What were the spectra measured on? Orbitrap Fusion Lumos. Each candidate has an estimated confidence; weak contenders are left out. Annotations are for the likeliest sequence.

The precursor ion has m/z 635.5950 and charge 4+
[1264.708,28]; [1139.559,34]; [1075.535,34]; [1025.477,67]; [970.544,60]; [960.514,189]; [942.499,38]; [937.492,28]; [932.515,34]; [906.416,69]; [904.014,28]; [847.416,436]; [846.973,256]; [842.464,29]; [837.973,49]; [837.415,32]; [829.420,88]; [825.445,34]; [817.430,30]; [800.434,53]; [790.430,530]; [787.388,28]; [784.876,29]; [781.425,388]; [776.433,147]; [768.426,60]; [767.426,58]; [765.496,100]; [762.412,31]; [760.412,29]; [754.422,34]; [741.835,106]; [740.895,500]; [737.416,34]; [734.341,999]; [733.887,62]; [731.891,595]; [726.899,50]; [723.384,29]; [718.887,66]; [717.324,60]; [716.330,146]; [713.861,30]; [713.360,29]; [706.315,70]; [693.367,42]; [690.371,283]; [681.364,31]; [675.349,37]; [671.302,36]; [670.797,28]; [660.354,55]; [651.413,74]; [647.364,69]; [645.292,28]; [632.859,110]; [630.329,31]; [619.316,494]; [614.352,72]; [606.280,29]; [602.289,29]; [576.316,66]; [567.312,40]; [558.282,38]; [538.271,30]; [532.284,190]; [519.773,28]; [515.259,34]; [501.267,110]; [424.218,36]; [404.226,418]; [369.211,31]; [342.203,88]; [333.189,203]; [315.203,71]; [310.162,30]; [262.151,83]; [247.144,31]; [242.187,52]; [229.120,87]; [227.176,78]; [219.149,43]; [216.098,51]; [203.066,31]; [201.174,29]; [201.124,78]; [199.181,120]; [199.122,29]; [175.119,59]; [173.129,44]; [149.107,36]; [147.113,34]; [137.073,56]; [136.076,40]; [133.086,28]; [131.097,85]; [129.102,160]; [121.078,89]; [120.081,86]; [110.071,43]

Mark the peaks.
y1 +R = 175.119 | y2 +S = 262.151 | y3 +A = 333.189 | y4 +A = 404.226 | y5 +Q = 532.284 | y6 +S = 619.316 | y6(2+) = 310.162 | y7 +D = 734.341 | y8(2+) +L = 424.218 | y9 +L = 960.514 | b2 +LK = 242.187 | b5 +DC(cam)I = 630.329 | b7 +AV = 800.434 | b8 +H = 937.492 | b9(2+) +T = 519.773 | b10(2+) +L = 576.316 | b11 +L = 1264.708 | b11(2+) = 632.859 | b12(2+) +D = 690.371 | b13(2+) +T = 740.895 | b14(2+) +V = 790.430 | b15(2+) +L = 846.973 | y5-17 = 515.259 | y6-17 = 602.289 | y7-18 = 716.330 | y8-18 = 829.420 | y9-18 = 942.499 | b10-18(2+) = 567.312 | b12-18(2+) = 681.364 | b13-18(2+) = 731.891 | b14-18(2+) = 781.425 | b15-18(2+) = 837.973 | int(TV-28) = 173.129 | int(LL-28) = 199.181 | int(TV) = 201.124 | int(DS) = 203.066 | int(SQ) = 216.098 | int(LL) = 227.176 | int(LD) = 229.120 | int(LLD) = 342.203 | immonium H = 110.071 | y7-18 M+1 = 717.324

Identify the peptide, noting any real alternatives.
LKDC(cam)IAVHTLLDTVLLDSQAASR (confidence 99%)

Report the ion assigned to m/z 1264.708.
The annotation at m/z 1264.708 is b11, which stands for the first 11 residues (LKDCIAVHTLL), charge 1+.

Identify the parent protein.
N-terminal acetyltransferase A complex auxiliary subunit NAA15 (NAA15, Q8VZM1), residues 810 to 832.

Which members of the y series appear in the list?
y1, y2, y3, y4, y5, y6, y7, y8 and y9.